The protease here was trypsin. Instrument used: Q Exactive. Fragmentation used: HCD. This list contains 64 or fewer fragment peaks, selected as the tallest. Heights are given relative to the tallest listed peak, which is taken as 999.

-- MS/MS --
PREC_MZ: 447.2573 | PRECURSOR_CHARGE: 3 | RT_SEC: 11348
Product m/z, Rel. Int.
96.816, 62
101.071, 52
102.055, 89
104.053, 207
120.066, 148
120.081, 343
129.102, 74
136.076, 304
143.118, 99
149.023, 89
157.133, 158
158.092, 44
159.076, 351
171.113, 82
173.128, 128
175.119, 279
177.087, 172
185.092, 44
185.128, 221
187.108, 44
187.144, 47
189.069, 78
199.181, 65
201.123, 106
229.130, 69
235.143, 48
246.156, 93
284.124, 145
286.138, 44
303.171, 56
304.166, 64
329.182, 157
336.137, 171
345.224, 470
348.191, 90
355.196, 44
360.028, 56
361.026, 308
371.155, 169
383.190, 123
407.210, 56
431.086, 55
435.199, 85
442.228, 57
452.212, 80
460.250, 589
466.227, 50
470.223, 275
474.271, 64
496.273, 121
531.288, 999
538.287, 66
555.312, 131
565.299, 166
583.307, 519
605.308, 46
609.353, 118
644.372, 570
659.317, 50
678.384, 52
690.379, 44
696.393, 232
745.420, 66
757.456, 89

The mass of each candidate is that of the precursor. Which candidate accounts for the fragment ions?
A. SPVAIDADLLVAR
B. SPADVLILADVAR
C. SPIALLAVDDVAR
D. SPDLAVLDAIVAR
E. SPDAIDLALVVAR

SPADVLILADVAR, candidate B.

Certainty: 0.99
Explained peaks:
y1: 175.119
y2: 246.156
y3: 345.224
y4: 460.250
y5: 531.288
y6: 644.372
y7: 757.456
b2: 185.092
b4: 371.155
b5: 470.223
b6: 583.307
b7: 696.393
y1-NH3: 158.092
y2-NH3: 229.130
b5-H2O: 452.212
b6-H2O: 565.299
b7-H2O: 678.384
a5: 442.228
a6: 555.312
int VA-CO: 143.118
int LA-CO: 157.133
int VA: 171.113
int LA: 185.128
int PAD: 284.124
int ADV: 286.138
int PADV: 383.190
int PADVL: 496.273